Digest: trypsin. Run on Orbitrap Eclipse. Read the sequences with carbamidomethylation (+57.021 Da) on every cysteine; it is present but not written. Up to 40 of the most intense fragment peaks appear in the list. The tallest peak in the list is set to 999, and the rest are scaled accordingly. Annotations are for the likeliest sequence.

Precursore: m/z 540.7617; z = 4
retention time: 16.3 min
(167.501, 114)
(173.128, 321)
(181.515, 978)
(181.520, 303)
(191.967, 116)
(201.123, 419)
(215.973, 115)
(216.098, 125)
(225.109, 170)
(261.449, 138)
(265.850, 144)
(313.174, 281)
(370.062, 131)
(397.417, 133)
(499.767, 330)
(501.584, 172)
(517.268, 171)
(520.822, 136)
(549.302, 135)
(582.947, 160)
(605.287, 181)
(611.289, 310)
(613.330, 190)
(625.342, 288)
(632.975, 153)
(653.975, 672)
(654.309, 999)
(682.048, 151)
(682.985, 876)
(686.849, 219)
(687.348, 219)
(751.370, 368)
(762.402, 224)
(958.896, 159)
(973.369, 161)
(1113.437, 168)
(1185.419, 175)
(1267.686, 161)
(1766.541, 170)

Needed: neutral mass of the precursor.
Neutral mass: 2159.018 Da; formula: (m/z − 1.00728) × 4.

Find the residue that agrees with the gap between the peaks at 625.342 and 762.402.
It works out to 137.060, which fits histidine (H) (residue mass 137.059).

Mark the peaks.
y5 625.342
y5++ 313.174
y6 762.402
y8++ 499.767
y9++ 549.302
y10++ 613.330
y11++ 686.849
y12++ 751.370
y15+++ 611.289
y17+++ 653.975
y18+++ 682.985
b2 201.123
a2 173.128
SGA internal 216.098
y17+++ iso1 654.309
y11++ iso1 687.348

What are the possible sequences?
LSGASDQEM[Oxidation]QVHVHPQQPR - 0.99

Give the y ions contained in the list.
y5, y6, y8, y9, y10, y11, y12, y15, y17 and y18.

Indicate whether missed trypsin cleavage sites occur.
Missed cleavages: none.